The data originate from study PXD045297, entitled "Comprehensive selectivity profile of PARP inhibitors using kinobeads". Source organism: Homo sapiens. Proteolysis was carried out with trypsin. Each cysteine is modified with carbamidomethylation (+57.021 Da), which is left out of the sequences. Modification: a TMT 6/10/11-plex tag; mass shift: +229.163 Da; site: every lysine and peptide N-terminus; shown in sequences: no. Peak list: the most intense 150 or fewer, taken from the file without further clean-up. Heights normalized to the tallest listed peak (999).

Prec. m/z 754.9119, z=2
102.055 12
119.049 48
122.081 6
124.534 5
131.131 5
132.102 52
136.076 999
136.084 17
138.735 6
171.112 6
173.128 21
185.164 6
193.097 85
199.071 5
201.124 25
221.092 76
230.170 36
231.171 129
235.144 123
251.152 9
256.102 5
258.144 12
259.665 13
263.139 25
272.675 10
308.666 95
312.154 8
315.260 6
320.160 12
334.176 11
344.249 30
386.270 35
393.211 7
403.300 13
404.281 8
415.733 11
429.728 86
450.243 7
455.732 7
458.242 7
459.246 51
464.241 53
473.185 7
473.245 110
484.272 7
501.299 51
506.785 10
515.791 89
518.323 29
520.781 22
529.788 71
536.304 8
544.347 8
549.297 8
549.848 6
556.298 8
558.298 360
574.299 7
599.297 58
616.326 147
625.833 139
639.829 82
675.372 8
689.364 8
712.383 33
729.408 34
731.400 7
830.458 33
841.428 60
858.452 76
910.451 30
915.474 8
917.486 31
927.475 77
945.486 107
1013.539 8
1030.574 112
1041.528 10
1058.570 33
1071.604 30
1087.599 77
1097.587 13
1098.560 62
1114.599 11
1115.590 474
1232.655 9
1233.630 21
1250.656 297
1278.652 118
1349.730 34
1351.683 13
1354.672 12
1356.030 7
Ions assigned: 132.102 = y1 +L, 231.171 = y2 +V, 386.270 = b1 +R, 501.299 = b2 +D, 616.326 = b3 +D, 729.408 = b4 +L, 858.452 = b5 +E, 429.728 = b5++, 945.486 = b6 +S, 473.245 = b6++, 1058.570 = b7 +L, 529.788 = b7++, 1115.590 = b8 +G, 558.298 = b8++, 1278.652 = b9 +Y, 639.829 = b9++, 689.364 = b10++ +V, 484.272 = b2-NH3, 599.297 = b3-NH3, 712.383 = b4-NH3, 841.428 = b5-NH3, 927.475 = b6-H2O, 464.241 = b6-H2O++, 520.781 = b7-H2O++, 1097.587 = b8-H2O, 1098.560 = b8-NH3, 549.297 = b8-H2O++, 830.458 = a5, 917.486 = a6, 1030.574 = a7, 1087.599 = a8, 1250.656 = a9, 171.112 = int. LG, 173.128 = int. SL-CO, 193.097 = int. GY-CO, 201.124 = int. SL, 221.092 = int. GY, 235.144 = int. YV-CO, 258.144 = int. SLG, 263.139 = int. YV, 320.160 = int. GYV, 334.176 = int. LGY, 473.185 = int. DDLE, 102.055 = imm E, 136.076 = imm Y, 230.170 = tag ion, 131.131 = reporter ion
First choice: RDDLESLGYVL
Certainty: 99%
Molecular formula: C64[13C]4H110N15[15N]O22
Precursor error: +0.5 ppm
Intensity explained: 83%
Backbone bonds with an ion: 10 of 10
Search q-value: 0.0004
Measured neutral mass: 1507.809 Da
Order not fixed by the main ion series: none